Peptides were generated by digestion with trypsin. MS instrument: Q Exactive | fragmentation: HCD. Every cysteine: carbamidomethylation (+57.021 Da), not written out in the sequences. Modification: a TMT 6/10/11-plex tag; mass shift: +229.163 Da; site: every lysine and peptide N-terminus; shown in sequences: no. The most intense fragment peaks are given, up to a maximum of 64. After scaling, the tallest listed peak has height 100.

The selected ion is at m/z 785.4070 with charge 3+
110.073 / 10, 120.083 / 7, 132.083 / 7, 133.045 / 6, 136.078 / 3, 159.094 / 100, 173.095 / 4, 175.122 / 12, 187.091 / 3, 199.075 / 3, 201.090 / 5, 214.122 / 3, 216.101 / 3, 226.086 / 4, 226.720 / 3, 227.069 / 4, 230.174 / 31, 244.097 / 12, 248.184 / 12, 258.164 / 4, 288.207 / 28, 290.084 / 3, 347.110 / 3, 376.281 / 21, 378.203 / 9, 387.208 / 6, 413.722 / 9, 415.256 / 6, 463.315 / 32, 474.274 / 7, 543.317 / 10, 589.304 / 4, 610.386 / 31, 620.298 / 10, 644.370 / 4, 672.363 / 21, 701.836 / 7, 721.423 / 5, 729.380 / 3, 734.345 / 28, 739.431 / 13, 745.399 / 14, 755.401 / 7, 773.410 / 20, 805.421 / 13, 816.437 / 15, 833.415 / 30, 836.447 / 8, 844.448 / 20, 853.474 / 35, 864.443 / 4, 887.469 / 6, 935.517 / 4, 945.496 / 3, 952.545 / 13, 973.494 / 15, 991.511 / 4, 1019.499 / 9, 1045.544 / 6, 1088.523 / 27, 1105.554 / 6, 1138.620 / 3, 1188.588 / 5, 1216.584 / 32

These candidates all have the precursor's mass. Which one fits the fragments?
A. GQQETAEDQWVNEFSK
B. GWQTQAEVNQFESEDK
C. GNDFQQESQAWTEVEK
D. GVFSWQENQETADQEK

Option A. Matching b and y ions: 15 for A, 2 for B, 1 for C and 2 for D.

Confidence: secure
Assignments: [(376.281, "y1+"), (463.315, "y2+"), (610.386, "y3+"), (739.431, "y4+"), (853.474, "y5+"), (952.545, "y6+"), (1138.620, "y7+"), (415.256, "b2+"), (543.317, "b3+"), (672.363, "b4+"), (773.410, "b5+"), (844.448, "b6+"), (973.494, "b7+"), (1088.523, "b8+"), (1216.584, "b9+"), (721.423, "y4-H2O+"), (836.447, "y5-NH3+"), (935.517, "y6-NH3+"), (833.415, "y12-NH3++"), (755.401, "b5-H2O+"), (644.370, "a4+"), (945.496, "a7+"), (1188.588, "a9+"), (173.095, "internal TA"), (201.090, "internal AE"), (214.122, "internal VN"), (216.101, "internal DQ-CO"), (244.097, "internal DQ"), (120.083, "Imm-F"), (159.094, "Imm-W"), (230.174, "tag ion")]
Probably co-isolated: MGSDNVWCEGTAAGVDADLR, 3+, precursor 785.04. Ions: y1+ 175.122, y2+ 288.207, y4+ 474.274, y5+ 589.304, b4+ 620.298, b5+ 734.345, y7+ 745.399, y8+ 816.437, y9+ 887.469, b7+ 1019.499, y11+ 1045.544